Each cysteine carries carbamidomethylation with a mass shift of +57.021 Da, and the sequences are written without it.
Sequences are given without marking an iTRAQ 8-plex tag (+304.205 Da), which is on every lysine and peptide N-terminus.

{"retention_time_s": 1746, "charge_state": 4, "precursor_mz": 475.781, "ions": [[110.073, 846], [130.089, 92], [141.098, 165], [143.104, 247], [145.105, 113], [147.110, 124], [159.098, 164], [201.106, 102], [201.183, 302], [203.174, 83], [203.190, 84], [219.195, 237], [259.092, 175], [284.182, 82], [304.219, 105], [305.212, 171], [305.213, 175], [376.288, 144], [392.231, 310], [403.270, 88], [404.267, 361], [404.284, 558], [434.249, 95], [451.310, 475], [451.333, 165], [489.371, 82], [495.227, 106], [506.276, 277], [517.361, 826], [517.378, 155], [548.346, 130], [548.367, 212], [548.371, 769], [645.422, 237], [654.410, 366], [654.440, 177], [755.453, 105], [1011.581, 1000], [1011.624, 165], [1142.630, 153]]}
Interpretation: VLHELDMLPPK [99%]
Molecular formula: C73[13C]14H146N20[15N]2O22S; Intensity explained: 54%; Bonds covered: 8 of 10; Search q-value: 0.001; Order taken from the database: H3-E4, L5-D6
Assigned peaks: 451.310 is y1 +K | 548.371 is y2 +P | 645.422 is y3 +P | 404.284 is b1 +V | 517.361 is b2 +L | 392.231 is b4^2 +HE | 1011.581 is b6 +LD | 1142.630 is b7 +M | 376.288 is a1 | 489.371 is a2 | 110.073 is immonium H | 305.212 is tag ion

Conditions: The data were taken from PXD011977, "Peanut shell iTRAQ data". The material is from Arachis hypogaea. Sample conditions: run type: fraction series; material: shell; extract: high-pH reversed-phase peptide fraction; itraq channels: mixed treatment conditions. The protease used was trypsin. Instrument for these spectra: TripleTOF 5600.